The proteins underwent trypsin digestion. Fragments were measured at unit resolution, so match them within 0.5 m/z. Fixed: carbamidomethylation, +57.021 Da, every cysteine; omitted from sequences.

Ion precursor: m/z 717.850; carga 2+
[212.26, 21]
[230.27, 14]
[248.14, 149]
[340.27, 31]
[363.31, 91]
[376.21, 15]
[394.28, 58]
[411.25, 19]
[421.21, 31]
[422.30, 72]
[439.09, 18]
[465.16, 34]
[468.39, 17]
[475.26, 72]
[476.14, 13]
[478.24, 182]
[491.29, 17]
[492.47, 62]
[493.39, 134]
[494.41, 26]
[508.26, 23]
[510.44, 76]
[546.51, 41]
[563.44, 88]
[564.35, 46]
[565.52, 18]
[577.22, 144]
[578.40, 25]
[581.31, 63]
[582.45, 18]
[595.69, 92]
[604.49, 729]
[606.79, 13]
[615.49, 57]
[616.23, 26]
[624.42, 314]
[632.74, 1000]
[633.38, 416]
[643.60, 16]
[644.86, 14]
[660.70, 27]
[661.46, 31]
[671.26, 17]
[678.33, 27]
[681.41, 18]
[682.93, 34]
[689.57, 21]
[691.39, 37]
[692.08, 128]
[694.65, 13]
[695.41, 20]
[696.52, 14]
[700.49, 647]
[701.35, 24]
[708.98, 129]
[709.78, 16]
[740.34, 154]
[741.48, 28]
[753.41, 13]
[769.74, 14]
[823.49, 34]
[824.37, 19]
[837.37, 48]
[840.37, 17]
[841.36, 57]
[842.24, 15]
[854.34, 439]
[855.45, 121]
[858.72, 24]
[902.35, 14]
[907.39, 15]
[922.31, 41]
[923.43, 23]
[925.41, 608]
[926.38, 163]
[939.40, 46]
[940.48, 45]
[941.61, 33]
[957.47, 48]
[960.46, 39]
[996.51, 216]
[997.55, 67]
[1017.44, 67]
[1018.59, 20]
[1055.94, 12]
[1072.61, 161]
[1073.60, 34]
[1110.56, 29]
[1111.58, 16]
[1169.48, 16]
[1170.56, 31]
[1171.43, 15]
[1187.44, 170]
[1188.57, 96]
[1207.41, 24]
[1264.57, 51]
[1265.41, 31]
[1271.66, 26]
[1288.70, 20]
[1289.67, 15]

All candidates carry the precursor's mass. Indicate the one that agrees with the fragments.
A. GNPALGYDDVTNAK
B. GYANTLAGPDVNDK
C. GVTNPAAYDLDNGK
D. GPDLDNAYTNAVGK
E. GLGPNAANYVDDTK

(E)

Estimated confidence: 99%
Fragment assignments: y2 (248.14); y3 (363.31); b5-H2O (421.21); b5-NH3 (422.30); y4 (478.24); b6-NH3 (493.39); b6-NH3 isotope (494.41); b6 (510.44); b7-H2O (563.44); y5 (577.22); y5 isotope (578.40); b7 (581.31); b7 isotope (582.45); y11++ (604.49); y12++ (632.74); b8-NH3 (678.33); b8 (695.41); precursor-H2O++ (708.98); y6 (740.34); y6 isotope (741.48); y7-NH3 (837.37); b9-NH3 (841.36); b9-NH3 isotope (842.24); y7 (854.34); y7 isotope (855.45); y8 (925.41); y8 isotope (926.38); b10-H2O (939.40); b10 (957.47); y9 (996.51); y9 isotope (997.55); b11 (1072.61); b11 isotope (1073.60); y10 (1110.56); y10 isotope (1111.58); b12-NH3 (1170.56); b12-NH3 isotope (1171.43); b12 (1187.44); b12 isotope (1188.57); y11 (1207.41); y12 (1264.57); y12 isotope (1265.41); b13-NH3 (1271.66); b13 (1288.70); b13 isotope (1289.67)